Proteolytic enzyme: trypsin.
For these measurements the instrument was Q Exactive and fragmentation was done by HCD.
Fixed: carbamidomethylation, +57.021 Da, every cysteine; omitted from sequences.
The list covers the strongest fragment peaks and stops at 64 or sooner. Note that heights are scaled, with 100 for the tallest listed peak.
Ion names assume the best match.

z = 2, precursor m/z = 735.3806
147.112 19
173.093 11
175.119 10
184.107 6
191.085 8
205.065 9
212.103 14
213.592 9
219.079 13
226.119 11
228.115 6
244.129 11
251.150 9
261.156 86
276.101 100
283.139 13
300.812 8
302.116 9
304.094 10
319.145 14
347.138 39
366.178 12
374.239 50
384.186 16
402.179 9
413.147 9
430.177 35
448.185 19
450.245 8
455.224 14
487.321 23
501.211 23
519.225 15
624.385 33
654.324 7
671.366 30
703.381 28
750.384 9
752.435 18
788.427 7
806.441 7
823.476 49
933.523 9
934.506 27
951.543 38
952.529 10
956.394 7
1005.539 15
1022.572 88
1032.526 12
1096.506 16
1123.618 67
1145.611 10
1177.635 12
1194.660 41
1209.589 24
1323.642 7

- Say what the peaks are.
  147.112 y1 +K, 261.156 y2 +N, 374.239 y3 +L, 487.321 y4 +L, 624.385 y5 +H, 752.435 y6 +Q, 823.476 y7 +A, 951.543 y8 +Q, 1022.572 y9 +A, 1123.618 y10 +T, 1194.660 y11 +A, 276.101 b3 +AGM(+15.99), 347.138 b4 +A, 448.185 b5 +T, 519.225 b6 +A, 1096.506 b11, 1209.589 b12 +L, 1323.642 b13 +N, 244.129 y2-NH3, 806.441 y7-NH3, 934.506 y8-NH3, 1005.539 y9-NH3, 1177.635 y11-NH3, 212.103 b3-CH4SO, 283.139 b4-CH4SO, 384.186 b5-CH4SO, 430.177 b5-H2O, 455.224 b6-CH4SO, 501.211 b6-H2O, 654.324 b8-CH4SO, 1032.526 b11-CH4SO, 319.145 a4, 703.381 prec-CH4SO²⁺, 173.093 internal AT, 191.085 internal M(+15.99)A-CO, 205.065 internal GM(+15.99), 219.079 internal M(+15.99)A, 251.150 internal HL, 450.245 internal AQHL

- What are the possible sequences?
  AGM(+15.99)ATAQAQHLLNK
Certainty: near certain

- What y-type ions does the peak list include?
  y1, y2, y3, y4, y5, y6, y7, y8, y9, y10 and y11.

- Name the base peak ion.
  The peak at m/z 276.101 is assigned to b3, which represents the first 3 residues (AGM), charge 1+.